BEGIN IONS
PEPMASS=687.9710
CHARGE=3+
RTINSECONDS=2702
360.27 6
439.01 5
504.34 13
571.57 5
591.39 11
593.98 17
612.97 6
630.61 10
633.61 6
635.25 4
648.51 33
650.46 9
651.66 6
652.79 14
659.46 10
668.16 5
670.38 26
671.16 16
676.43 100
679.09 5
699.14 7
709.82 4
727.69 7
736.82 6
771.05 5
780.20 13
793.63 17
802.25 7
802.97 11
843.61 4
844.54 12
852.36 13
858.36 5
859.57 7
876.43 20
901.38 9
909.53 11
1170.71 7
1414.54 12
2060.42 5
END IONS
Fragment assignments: 360.27 y4; 439.01 y10 2+; 504.34 y6; 591.39 y7; 593.98 b13 2+ or y14-H2O 2+; 648.51 y8; 699.14 b15-H2O 2+; 771.05 b17-H2O 2+; 780.20 b17 2+; 793.63 y19-H2O 2+; 802.25 y19 2+; 858.36 b9; 859.57 y10-NH3; 876.43 y10; 901.38 y21-H2O 2+ or y21-NH3 2+; 1414.54 b15
Ranked matches:
* GWNTGNNGGGN(deam)GVDLGSGSGGAR	very low, 25%
* GWN(deam)TGNNGGGNGVDLGSGSGGAR	very low, 25%
* GWNTGNN(deam)GGGNGVDLGSGSGGAR	very low, 20%
* GWNTGN(deam)NGGGNGVDLGSGSGGAR	very low, 5%
* another sequence or form	very low, 25%
Neutral mass: 2060.891 Da

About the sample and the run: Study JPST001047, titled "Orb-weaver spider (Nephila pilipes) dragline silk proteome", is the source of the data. Organism of origin: Nephila pilipes. Conditions of this sample: material: dragline silk. Proteins were cut into peptides with trypsin. For these measurements the instrument was LTQ Orbitrap. Fragment m/z values are accurate only to about 0.5.